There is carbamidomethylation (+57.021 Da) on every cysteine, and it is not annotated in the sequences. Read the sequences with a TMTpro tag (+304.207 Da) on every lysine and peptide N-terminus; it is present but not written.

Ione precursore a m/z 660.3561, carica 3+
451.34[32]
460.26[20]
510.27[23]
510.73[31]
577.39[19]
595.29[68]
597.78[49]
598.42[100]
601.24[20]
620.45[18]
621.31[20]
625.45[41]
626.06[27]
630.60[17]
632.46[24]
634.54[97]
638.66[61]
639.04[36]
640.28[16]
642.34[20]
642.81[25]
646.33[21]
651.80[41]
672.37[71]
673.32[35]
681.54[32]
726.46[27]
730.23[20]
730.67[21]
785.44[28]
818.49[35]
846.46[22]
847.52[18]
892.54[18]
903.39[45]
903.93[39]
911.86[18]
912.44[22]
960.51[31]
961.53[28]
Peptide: DILAENPHLPDDAVR, probability 98%
Monoisotopic mass: 1978.0444 Da; Share of listed intensity explained: 26%; Bond coverage: 7 of 14; Protein: Uncharacterized protein (KY5_2566, A0A291Q825); Position in protein: 48-62; Measured neutral mass: 1978.046 Da
Peak annotations:
460.26	y4
510.73	y9^2+
597.78	b8^2+
646.33	b3
672.37	y6
673.32	y6 isotope
785.44	y7
846.46	b5
903.39	b14^2+
960.51	b6

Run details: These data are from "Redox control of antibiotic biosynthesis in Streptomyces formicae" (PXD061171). Taxon: Streptomyces formicae. Sample conditions: material: whole-cell biomass; medium: SFM agar; time: 5 days growth. The sample was digested using trypsin. The fragmentation method was CID, and the measurements were made on Orbitrap Eclipse. Fragments were measured at unit resolution, so match them within 0.5 m/z.